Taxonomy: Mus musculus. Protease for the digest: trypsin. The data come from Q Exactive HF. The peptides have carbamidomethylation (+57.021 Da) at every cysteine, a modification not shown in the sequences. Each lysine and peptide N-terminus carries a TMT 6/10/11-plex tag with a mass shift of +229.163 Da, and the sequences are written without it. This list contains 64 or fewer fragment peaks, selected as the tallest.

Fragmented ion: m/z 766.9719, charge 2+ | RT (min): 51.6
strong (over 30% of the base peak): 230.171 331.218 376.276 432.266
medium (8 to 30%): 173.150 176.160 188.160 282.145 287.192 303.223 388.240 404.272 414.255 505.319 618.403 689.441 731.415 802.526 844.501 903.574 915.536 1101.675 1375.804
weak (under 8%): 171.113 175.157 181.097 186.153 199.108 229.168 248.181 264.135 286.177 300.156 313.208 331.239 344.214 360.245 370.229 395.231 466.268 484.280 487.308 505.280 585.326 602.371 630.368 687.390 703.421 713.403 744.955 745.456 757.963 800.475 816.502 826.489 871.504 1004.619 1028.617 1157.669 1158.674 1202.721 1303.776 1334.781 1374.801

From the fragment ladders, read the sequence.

With m/z 766.9719 and charge 2+, the precursor has a neutral mass of 1531.929 Da.

y series read C-terminus first; origin at water plus a proton (19.018):
y1 376.276: +357.258 = K(+229.16)
y2 505.319: +129.043 = E
y3 618.403: +113.084 = L/I
y4 689.441: +71.038 = A
y5 802.526: +113.085 = L/I
y6 903.574: +101.048 = T
y7 1004.619: +101.045 = T
y8 1101.675: +97.056 = P
y9 1202.721: +101.046 = T
Step from the last y ion to MH+: 330.22 = T with the terminal +229.16

b ladder from the N-terminus, baseline proton = 1.007:
b1 331.218: +330.211 = T with the terminal +229.16
b2 432.266: +101.048 = T
b4 630.368: +198.102 = a mass that would fit P + T
b5 731.415: +101.047 = T
b6 844.501: +113.086 = L/I
b7 915.536: +71.035 = A
b8 1028.617: +113.081 = L/I
b9 1157.669: +129.052 = E
Last b ion to whole peptide (MH+, less water): 357.26 = K(+229.16)

The match is the peptide TTPTTLALEK. Its calculated mass is 1531.923 Da. Note that the steps do not separate L from I.

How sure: confident, 99%
Explained peaks:
| m/z | ion |
|---|---|
| 171.113 | TP-CO internal |
| 181.097 | TP-H2O internal |
| 199.108 | TP internal |
| 230.171 | intact tag |
| 282.145 | TPT-H2O internal |
| 286.177 | TLA internal |
| 300.156 | TPT internal |
| 303.223 | a1 |
| 331.218 | b1 |
| 376.276 | y1 |
| 404.272 | a2 |
| 414.255 | b2-H2O |
| 432.266 | b2 |
| 484.280 | PTTLA internal |
| 487.308 | y2-H2O |
| 505.319 | y2 |
| 602.371 | a4 |
| 618.403 | y3 |
| 630.368 | b4 |
| 689.441 | y4 |
| 703.421 | a5 |
| 713.403 | b5-H2O |
| 731.415 | b5 |
| 757.963 | precursor-H2O²⁺ |
| 802.526 | y5 |
| 816.502 | a6 |
| 826.489 | b6-H2O |
| 844.501 | b6 |
| 903.574 | y6 |
| 915.536 | b7 |
| 1004.619 | y7 |
| 1028.617 | b8 |
| 1101.675 | y8 |
| 1157.669 | b9 |
| 1202.721 | y9 |